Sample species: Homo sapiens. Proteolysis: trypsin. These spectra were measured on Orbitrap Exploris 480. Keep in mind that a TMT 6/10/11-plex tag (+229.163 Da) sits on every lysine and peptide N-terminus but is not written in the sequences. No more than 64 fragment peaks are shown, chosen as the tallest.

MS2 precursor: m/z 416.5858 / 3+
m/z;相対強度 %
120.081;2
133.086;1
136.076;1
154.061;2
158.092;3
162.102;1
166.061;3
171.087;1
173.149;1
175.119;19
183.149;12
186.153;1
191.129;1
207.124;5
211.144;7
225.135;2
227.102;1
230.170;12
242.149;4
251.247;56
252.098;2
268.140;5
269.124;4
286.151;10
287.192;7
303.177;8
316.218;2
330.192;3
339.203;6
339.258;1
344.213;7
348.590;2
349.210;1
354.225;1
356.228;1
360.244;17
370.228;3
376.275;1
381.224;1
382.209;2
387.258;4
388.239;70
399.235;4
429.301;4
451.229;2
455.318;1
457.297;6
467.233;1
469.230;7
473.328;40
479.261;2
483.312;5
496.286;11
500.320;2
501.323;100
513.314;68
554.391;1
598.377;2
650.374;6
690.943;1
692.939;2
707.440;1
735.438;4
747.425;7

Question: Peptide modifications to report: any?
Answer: No reportable modification.

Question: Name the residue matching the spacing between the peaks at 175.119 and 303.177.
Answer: The gap equals 128.058 and corresponds to glutamine (Q), which has a residue mass of 128.059.

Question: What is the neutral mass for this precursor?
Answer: First m/z − 1.00728, then × 3: 1246.736 Da.

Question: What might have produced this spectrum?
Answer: GTLPHPLQR, 99%

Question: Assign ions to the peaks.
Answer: y1-NH3 (158.09), y1 (175.12), int LP-CO (183.15), int LP (211.14), cleaved tag (230.17), int LQ (242.15), y2-NH3 (286.15), b1 (287.19), y2 (303.18), int PLQ (339.20), a2 (360.24), b2-H2O (370.23), b2 (388.24), y3-NH3 (399.24), a3 (473.33), b3-H2O (483.31), y4-NH3 (496.29), b3 (501.32), y4 (513.31), b4 (598.38), y5 (650.37), a5 (707.44), b5 (735.44), y6 (747.43)

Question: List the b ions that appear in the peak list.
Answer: b1, b2, b3, b4 and b5.

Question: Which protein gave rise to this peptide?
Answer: Epithelial sodium channel subunit alpha (SCNN1A, P37088), residues 182 to 190.

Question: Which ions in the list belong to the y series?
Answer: y1, y2, y4, y5 and y6.

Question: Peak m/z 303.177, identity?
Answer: Peak at m/z 303.177, assigned y2: the last 2 residues (QR), charge 1+.